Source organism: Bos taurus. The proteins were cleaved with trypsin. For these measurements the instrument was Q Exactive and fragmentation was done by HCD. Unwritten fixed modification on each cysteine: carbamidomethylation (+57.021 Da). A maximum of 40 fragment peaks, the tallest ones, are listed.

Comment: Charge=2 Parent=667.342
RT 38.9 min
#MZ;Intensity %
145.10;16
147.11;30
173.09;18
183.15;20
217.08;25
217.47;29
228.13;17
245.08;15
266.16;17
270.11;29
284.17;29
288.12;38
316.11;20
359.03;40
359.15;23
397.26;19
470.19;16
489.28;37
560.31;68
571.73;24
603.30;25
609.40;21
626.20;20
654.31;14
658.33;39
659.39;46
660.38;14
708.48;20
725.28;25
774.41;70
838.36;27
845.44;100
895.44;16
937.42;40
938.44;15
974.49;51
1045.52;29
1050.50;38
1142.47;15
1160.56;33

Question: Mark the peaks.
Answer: 147.11 is y1, 217.08 is a2, 245.08 is b2, 266.16 is y2-H2O, 284.17 is y2, 397.26 is y3, 609.40 is y5, 626.20 is b5, 658.33 is parent-H2O^2, 708.48 is y6, 725.28 is b6, 838.36 is b7, 937.42 is b8, 1050.50 is b9

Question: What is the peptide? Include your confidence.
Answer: DEEDHVLVLHK
Probability correct: 99%

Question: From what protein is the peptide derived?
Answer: Protein disulfide-isomerase (P4HB, P05307), residues 23 to 33.